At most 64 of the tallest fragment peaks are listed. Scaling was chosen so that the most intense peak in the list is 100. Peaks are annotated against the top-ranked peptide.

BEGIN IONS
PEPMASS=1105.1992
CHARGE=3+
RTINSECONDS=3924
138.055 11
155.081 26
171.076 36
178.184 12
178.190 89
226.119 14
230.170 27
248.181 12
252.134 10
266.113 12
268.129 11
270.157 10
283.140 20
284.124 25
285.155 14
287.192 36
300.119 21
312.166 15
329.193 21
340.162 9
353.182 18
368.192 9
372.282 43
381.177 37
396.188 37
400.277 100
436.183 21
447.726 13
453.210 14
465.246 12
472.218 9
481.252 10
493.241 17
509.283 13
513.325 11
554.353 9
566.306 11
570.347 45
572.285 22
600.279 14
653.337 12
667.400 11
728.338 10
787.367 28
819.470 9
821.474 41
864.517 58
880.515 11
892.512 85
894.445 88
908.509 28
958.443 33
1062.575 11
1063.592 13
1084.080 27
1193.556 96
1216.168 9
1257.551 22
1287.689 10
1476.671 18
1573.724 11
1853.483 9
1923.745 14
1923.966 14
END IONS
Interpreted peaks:
329.193  y3
958.443  y10
1257.551  y13
287.192  b1
400.277  b2
513.325  b3
570.347  b4
667.400  b5
821.474  b7
892.512  b8
1062.575  b10
1287.689  b12
312.166  y3-NH3
509.283  y5-CH4SO
566.306  y6-CH4SO
653.337  y7-CH4SO
894.445  y10-CH4SO
1193.556  y13-CH4SO
1476.671  y16-CH4SO
1573.724  y17-CH4SO
372.282  a2
864.517  a8
226.119  int. PGA
252.134  int. GPP
266.113  int. PGE-H2O
268.129  int. P(+15.99)GP
283.140  int. GPQ
284.124  int. PGE
300.119  int. GEP(+15.99)
340.162  int. GPQG
381.177  int. PPGE
396.188  int. P(+15.99)GPQ
453.210  int. P(+15.99)GPQG
493.241  int. P(+15.99)GPPGA
600.279  int. P(+15.99)GPQGF
230.170  tag ion
Call: (+229.16)-GLP(+15.99)GPPGAP(+15.99)GPQGFQGPPGEP(+15.99)GEP(+15.99)GASGPM(+15.99)GPR (very weak, 25%); (+229.16)-GLP(+15.99)GPPGAP(+15.99)GPQGFQGPPGEP(+15.99)GEP(+15.99)GASGP(+15.99)MGPR (very weak, 10%)

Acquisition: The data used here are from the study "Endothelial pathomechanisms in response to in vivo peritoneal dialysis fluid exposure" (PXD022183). Taxonomy: Homo sapiens. Proteins were subjected to digestion with trypsin. MS2 spectra: HCD, acquired on Q Exactive.